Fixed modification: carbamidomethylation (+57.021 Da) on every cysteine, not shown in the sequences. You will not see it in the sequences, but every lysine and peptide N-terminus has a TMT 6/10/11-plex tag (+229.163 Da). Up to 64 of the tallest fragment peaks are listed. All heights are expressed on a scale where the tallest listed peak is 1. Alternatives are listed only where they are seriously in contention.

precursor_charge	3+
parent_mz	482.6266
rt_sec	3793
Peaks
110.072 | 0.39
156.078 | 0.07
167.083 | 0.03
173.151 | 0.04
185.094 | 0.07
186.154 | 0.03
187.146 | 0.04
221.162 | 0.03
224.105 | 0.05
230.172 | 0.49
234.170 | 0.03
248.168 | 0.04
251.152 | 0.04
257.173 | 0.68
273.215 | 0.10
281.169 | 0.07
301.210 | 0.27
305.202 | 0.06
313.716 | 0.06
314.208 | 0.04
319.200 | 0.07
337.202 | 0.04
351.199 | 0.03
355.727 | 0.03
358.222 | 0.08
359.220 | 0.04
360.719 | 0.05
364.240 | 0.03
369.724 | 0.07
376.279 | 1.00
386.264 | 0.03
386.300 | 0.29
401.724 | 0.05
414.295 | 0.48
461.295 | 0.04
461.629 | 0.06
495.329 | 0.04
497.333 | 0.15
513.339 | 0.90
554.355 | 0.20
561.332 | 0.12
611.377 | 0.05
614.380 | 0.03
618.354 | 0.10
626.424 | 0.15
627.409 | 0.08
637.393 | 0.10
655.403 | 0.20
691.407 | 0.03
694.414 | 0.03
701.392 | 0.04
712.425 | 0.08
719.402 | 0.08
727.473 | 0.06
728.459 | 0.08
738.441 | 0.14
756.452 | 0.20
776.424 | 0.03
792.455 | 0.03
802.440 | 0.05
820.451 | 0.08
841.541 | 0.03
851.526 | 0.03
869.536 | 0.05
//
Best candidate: AIM[+15.9949]GTTLHK
Probability: 99%
Molecular formula: C58[13C]8H114N14[15N]2O17S; Monoisotopic mass: 1444.8478 Da; Error: +7.0 ppm; Matched intensity: 79%; Backbone bonds with an ion: 8 of 8; Precursor neutral mass: 1444.858 Da
Fragment assignments: imm H = 110.072; whole tag = 230.172; internal-LH = 251.152; y2++ = 257.173; a1 = 273.215; b1 = 301.210; y3-NH3++ = 305.202; y3++ = 313.716; y4-NH3++ = 355.727; y4++ = 364.240; y1 = 376.279; a2 = 386.300; b2 = 414.295; prec-CH4SO+++ = 461.295; prec-CH4SO+++ isotope = 461.629; y2-H2O = 495.329; b3-CH4SO = 497.333; y2 = 513.339; b4-CH4SO = 554.355; b3 = 561.332; b4 = 618.354; y3 = 626.424; b5-CH4SO = 655.403; a5 = 691.407; b5-H2O = 701.392; b5 = 719.402; y4 = 727.473; b6-CH4SO = 756.452; a6 = 792.455; b6-H2O = 802.440; b6 = 820.451; b7-CH4SO = 869.536

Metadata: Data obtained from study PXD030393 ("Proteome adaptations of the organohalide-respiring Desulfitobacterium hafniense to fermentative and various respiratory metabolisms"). Organism: Desulfitobacterium hafniense DCB-2. Experimental condition: strain: DCB-2; material: cells; extract: OFF-Gel peptide fraction; fraction: 12. Digestion of the proteins employed trypsin. The measurements used Orbitrap Fusion Lumos as the mass spectrometer and HCD for fragmentation.